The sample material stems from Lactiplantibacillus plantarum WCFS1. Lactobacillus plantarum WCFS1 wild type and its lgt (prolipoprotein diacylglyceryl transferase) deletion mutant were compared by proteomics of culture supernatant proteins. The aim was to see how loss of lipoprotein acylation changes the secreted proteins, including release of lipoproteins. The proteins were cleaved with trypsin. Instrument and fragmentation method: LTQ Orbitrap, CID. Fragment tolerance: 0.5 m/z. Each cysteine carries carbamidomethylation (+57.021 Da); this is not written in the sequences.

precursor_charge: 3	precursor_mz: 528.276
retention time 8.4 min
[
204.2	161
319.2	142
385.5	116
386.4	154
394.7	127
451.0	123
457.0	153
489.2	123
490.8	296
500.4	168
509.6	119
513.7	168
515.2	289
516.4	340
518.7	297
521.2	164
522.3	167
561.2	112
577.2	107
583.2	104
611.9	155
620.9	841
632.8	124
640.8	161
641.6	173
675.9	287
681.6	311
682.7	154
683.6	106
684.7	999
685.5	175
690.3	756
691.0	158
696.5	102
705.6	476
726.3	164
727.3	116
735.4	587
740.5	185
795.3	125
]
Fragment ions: 204.2 y_2 | 319.2 y_3 | 561.2 y_5 | 394.7 y_7^2 | 577.2 y_10^2 | 620.9 y_11^2 | 684.7 y_12^2 | 735.4 y_13^2 | 490.8 y_13^3 | 795.3 b_7 | 632.8 b_11^2 | 690.3 b_12^2 | 681.6 b_12-H2O^2 | 522.3 precursor-H2O^3
Assignment: ITKSSYDQVNKN[Deamidated]GK (99%)
Molecular formula: C67H111N19O25 | Theoretical neutral mass: 1581.7999 Da | Matched intensity: 51% | Bond coverage: 8 of 13 | Protein: Lipoprotein, FMN-binding protein (lp_1070, F9UMN8) | Residues: 89-102